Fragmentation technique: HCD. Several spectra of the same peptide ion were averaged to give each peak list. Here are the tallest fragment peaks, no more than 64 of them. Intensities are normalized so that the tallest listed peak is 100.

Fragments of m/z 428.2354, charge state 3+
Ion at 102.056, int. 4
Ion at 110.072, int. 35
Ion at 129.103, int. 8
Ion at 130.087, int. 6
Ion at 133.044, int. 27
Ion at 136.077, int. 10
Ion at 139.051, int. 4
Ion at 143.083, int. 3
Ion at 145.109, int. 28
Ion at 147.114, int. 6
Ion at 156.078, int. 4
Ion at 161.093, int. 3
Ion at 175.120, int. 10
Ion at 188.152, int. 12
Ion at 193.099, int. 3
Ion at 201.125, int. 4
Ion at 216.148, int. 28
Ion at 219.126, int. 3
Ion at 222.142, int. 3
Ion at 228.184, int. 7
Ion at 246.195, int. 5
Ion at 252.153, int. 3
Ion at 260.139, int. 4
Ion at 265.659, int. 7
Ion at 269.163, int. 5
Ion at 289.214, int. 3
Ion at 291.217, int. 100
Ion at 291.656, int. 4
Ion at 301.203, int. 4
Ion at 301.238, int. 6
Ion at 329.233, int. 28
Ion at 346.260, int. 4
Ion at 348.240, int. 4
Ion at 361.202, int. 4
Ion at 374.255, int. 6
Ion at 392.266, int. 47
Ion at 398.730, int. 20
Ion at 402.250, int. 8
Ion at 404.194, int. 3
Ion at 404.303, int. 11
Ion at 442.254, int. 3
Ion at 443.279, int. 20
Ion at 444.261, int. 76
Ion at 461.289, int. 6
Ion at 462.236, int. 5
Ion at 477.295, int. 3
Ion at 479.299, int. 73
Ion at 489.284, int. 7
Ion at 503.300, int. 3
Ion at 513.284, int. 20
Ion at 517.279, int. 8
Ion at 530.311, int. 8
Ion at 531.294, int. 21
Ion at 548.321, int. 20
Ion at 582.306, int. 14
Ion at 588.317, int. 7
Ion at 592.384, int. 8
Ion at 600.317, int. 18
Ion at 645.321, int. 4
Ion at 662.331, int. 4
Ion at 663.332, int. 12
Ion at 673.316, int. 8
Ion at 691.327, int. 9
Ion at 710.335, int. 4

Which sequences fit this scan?
[iTRAQ4plex]-AIDSC[Carbamidomethyl]LSTK[iTRAQ4plex] [99%]

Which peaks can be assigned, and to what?
291.217 (y(1)) | 392.266 (y(2)) | 479.299 (y(3)) | 592.384 (y(4)) | 216.148 (b(1)) | 329.233 (b(2)) | 444.261 (b(3)) | 531.294 (b(4)) | 691.327 (b(5)) | 374.255 (y(2)-H2O) | 461.289 (y(3)-H2O) | 513.284 (b(4)-H2O) | 673.316 (b(5)-H2O) | 188.152 (a(1)) | 301.238 (a(2)) | 503.300 (a(4)) | 663.332 (a(5)) | 201.125 (int(LS)) | 133.044 (Imm-C(cam)) | 145.109 (tag ion)

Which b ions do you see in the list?
b1, b2, b3, b4 and b5.

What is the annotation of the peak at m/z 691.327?
m/z 691.327 represents b(5), namely the first 5 residues (AIDSC), charge 1+.

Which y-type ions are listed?
y1, y2, y3 and y4.